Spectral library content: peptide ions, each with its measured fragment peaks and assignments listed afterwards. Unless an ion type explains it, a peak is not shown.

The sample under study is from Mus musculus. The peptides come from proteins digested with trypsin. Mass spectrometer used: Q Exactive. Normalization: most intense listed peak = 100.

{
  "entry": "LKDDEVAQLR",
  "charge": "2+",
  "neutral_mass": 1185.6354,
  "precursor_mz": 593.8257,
  "moz": [102.0557,175.1189,225.1599,242.1855,271.1759,288.2027,357.2143,360.1035,459.1740,487.2982,528.7715,537.2839,586.3664,715.4084,830.4369,928.4425,945.4630,1073.5542],
  "relInt": [4.68,27.63,4.89,7.64,5.55,5.63,5.30,8.60,5.46,22.50,5.91,17.43,25.05,29.65,34.42,5.58,100.00,4.65],
  "annotation": ["E immonium","y1","b2-NH3","b2","y2-NH3","y2","b3","int DDE","int DDEV","y4","y9-NH3²⁺","y9²⁺","y5","y6","y7","y8-NH3","y8","y9"]
}
Confidence: very high, 99%

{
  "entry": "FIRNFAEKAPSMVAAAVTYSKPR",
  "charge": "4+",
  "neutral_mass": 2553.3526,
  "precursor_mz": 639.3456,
  "moz": [104.0532,120.0809,136.0758,143.0815,167.0813,175.1189,185.0921,216.1343,233.1647,255.1453,272.1719,298.1219,316.1324,325.6852,376.2078,400.2690,415.2012,487.2993,530.2908,539.2977,650.3620,696.8574,732.3864,746.3920,749.4083,751.4095,781.9127,850.4704,878.4517,921.5146,992.5545,1006.5477,1063.5879,1077.5815],
  "relInt": [18.37,22.20,43.41,11.96,14.66,19.86,22.58,12.81,10.80,12.76,28.12,21.34,26.39,11.79,13.34,11.75,15.41,55.47,17.47,25.10,59.38,29.81,14.69,19.54,21.80,100.00,11.66,42.65,51.12,31.20,24.63,15.72,29.88,21.04],
  "annotation": ["M immonium","F immonium","Y immonium","int AA","int PS-H2O","y1","int PS","int SK","a2","y2-NH3","y2","int PSM-H2O","int PSM","y5²⁺","y6²⁺","y3","int PSMV","y4","b9-H2O²⁺","b9²⁺","y5","b12²⁺","b6-NH3","b13²⁺","b6","y6","b14²⁺","y7","b7","y8","y9","b8","y10","b9"]
}
Confidence: very high, 99%